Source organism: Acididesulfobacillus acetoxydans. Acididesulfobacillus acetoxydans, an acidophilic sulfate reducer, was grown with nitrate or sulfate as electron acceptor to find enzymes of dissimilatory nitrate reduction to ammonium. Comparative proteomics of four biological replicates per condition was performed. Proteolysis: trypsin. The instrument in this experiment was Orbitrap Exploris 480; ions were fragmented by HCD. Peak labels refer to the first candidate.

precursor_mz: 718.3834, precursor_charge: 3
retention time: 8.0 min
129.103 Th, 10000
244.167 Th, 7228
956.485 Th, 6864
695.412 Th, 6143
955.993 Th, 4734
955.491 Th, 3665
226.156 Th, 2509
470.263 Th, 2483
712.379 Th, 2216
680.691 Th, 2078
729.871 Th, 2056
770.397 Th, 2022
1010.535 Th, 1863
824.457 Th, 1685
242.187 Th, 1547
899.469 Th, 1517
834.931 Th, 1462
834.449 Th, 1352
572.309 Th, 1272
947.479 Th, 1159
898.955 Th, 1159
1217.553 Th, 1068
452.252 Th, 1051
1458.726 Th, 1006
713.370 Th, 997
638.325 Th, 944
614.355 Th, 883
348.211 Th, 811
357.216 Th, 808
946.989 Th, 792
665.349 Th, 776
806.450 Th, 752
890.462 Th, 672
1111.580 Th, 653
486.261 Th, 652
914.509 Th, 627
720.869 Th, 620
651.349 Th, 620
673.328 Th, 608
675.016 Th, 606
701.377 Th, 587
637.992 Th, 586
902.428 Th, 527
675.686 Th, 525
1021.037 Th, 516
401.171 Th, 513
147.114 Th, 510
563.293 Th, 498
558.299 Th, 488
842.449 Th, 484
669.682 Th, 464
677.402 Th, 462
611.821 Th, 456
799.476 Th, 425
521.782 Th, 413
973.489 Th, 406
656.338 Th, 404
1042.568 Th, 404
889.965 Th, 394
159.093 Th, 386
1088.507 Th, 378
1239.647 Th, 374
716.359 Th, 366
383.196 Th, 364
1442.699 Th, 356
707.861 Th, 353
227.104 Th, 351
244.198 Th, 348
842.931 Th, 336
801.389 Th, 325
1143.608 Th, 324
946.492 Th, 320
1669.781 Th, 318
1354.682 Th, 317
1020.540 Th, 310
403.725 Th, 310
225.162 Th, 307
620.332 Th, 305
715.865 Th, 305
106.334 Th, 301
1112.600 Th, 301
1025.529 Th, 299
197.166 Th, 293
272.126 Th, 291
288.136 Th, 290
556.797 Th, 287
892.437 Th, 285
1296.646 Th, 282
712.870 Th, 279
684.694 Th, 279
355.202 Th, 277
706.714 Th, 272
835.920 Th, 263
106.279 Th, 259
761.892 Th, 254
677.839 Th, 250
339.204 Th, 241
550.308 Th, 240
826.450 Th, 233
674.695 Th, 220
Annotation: {"147.114": "y1+", "244.167": "y2+", "470.263": "y4+", "695.412": "y6+", "348.211": "y6++", "824.457": "y7+", "1010.535": "y8+", "1111.580": "y9+", "1239.647": "y10+", "620.332": "y10++", "1354.682": "y11+", "677.839": "y11++", "770.397": "y13++", "834.449": "y14++", "898.955": "y15++", "956.485": "y16++", "637.992": "y16+++", "1020.540": "y17++", "680.691": "y17+++", "242.187": "b2+", "357.216": "b3+", "486.261": "b4+", "614.355": "b5+", "799.476": "b7+", "914.509": "b8+", "1042.568": "b9+", "521.782": "b9++", "1143.608": "b10+", "572.309": "b10++", "665.349": "b11++", "1458.726": "b12+", "729.871": "b12++", "842.449": "b14++", "955.491": "b16++", "129.103": "y1-H2O+", "226.156": "y2-H2O+", "355.202": "y3-H2O+", "452.252": "y4-H2O+", "677.402": "y6-H2O+", "806.450": "y7-H2O+", "403.725": "y7-H2O++", "611.821": "y10-NH3++", "761.892": "y13-NH3++", "889.965": "y15-H2O++", "890.462": "y15-NH3++", "947.479": "y16-H2O++", "225.162": "b2-NH3+", "339.204": "b3-H2O+", "1025.529": "b9-NH3+", "563.293": "b10-H2O++", "656.338": "b11-H2O++", "720.869": "b12-H2O++", "946.492": "b16-H2O++", "946.989": "b16-NH3++", "712.379": "parent-H2O+++", "227.104": "EP internal", "288.136": "TW internal", "159.093": "W immonium", "638.325": "y16+++ M+1", "955.993": "b16++ M+1", "1021.037": "y17++ M+1"}
Candidate: LKDEKGKDQTWEPKPEPK
Certainty: confident
Chemical formula: C96H153N25O31; Monoisotopic mass: 2152.1164 Da; Precursor error: +5.5 ppm; Intensity explained: 82%; Backbone bonds with an ion: 14 of 17; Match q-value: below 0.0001; Organism: Acididesulfobacillus acetoxydans; Measured neutral mass: 2152.128 Da; Order taken from the database: G6-K7, P13-K14, P15-E16